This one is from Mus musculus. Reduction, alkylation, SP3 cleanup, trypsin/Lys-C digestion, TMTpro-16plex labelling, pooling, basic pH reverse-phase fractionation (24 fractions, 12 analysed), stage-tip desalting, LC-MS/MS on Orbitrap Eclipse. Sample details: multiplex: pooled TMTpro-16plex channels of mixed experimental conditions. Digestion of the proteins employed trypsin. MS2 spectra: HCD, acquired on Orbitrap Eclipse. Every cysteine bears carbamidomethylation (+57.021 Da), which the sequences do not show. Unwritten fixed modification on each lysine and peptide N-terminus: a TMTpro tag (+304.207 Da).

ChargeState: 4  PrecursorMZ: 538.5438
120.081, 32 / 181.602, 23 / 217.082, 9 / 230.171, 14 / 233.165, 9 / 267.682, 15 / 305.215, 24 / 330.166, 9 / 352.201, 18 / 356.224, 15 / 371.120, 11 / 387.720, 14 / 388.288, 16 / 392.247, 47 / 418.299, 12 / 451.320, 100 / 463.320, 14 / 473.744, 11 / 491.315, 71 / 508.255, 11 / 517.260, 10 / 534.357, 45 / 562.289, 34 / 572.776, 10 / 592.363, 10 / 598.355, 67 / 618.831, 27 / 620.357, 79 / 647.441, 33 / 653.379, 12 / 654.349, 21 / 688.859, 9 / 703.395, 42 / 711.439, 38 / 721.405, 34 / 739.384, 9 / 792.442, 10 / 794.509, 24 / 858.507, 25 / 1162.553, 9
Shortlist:
  SVETAGDSELFLM[Oxidation]K (0.99)
Modified residues: oxidation on M13
Calculated monoisotopic mass: 2150.1426 Da
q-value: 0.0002
Protein match: Fascin (Fscn1, Q61553)
Measured neutral mass: 2150.146 Da
Peptide ends: one end was not made by the enzyme
Assigned peaks:
451.320,y(1)
598.355,y(2)
711.439,y(3)
356.224,y(3)++
858.507,y(4)
392.247,b(1)
491.315,b(2)
620.357,b(3)
721.405,b(4)
792.442,b(5)
534.357,y(2)-CH4SO
647.441,y(3)-CH4SO
794.509,y(4)-CH4SO
703.395,b(4)-H2O
1162.553,b(9)-H2O
463.320,a(2)
592.363,a(3)
217.082,internal SE
330.166,internal VET
120.081,F immonium
305.215,cleaved tag